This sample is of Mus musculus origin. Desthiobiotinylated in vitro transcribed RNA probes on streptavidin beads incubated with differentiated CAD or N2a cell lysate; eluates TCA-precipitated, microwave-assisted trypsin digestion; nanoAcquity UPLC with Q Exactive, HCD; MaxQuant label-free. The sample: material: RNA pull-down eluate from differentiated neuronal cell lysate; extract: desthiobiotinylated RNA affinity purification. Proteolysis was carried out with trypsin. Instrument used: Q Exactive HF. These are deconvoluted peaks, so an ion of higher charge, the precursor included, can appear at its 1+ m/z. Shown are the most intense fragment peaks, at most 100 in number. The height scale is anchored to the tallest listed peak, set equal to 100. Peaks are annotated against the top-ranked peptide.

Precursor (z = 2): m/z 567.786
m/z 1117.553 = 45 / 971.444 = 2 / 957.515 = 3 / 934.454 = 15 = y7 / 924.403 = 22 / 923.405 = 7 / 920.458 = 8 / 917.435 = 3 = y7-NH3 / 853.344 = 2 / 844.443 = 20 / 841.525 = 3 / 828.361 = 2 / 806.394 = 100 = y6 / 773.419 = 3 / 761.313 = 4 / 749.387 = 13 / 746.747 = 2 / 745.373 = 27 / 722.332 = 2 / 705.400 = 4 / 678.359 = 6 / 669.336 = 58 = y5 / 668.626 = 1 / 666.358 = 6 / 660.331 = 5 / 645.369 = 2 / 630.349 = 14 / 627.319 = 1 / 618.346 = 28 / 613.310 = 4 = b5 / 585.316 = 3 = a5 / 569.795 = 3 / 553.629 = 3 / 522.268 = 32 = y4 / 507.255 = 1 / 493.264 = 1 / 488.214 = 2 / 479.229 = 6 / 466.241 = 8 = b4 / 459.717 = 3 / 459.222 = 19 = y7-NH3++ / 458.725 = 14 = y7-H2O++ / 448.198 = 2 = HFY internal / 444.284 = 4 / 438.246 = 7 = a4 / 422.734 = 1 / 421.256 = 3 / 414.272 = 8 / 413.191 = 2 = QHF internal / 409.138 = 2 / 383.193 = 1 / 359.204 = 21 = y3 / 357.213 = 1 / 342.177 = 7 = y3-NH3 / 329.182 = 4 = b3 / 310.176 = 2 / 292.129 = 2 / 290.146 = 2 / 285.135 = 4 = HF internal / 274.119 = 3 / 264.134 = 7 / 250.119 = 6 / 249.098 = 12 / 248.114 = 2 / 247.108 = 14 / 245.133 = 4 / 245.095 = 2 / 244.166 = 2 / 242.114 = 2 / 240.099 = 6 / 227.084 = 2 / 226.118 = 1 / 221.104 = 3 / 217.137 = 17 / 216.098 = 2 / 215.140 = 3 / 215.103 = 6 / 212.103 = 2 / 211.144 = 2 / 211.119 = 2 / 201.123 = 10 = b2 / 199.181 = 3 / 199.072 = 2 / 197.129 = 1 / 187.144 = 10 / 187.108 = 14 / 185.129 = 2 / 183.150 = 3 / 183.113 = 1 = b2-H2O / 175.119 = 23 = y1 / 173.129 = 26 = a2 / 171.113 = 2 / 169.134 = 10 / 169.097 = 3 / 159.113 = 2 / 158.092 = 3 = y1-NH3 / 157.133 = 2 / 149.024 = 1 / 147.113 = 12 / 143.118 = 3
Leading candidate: SLQHFYPSR (99%)
Formula: C52H75N15O14
Intensity explained: 45%
Backbone bonds with an ion: 6 of 8
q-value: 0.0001
Source protein: Eukaryotic translation initiation factor 4 gamma 1 (Eif4g1, Q6NZJ6)